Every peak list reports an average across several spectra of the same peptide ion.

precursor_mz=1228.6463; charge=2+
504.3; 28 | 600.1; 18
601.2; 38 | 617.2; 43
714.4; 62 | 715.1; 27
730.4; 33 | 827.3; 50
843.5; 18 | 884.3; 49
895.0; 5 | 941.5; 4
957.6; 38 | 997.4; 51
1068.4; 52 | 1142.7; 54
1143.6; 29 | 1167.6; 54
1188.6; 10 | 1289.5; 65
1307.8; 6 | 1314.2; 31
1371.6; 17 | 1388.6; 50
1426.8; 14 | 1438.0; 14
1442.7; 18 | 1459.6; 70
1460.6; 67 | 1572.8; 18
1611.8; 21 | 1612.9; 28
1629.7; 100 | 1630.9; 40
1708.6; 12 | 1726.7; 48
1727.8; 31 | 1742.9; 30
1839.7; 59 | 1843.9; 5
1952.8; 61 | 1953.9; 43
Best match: E[Glu->pyro-Glu]VADFGLIGLAVM[Oxidation]GQNLILNGADK
How sure: very high
Other contenders: none
Formula: C109H178N28O34S
Backbone bonds with an ion: 14 of 23
Protein's organism: Schizosaccharomyces pombe
Fragment assignments: 504.3 is y5, 600.1 is y6-NH3, 601.2 is b6, 617.2 is y6, 714.4 is b7, 730.4 is y7 or y14++, 827.3 is b8, 843.5 is y8, 884.3 is b9, 957.6 is y9, 997.4 is b10, 1068.4 is b11, 1142.7 is y11, 1143.6 is y11 13C, 1167.6 is b12, 1289.5 is y12, 1371.6 is b14, 1388.6 is y13, 1442.7 is y14-NH3, 1459.6 is y14, 1460.6 is y14 13C, 1572.8 is y15, 1611.8 is y16-H2O, 1612.9 is y16-NH3, 1629.7 is y16, 1708.6 is b17-H2O, 1726.7 is b17, 1727.8 is b17 13C, 1742.9 is y17, 1839.7 is b18, 1952.8 is b19, 1953.9 is b19 13C

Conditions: The sample was prepared from Schizosaccharomyces pombe. The technique used to fragment the peptides was CID. Fragments were measured at unit resolution, so match them within 0.5 m/z.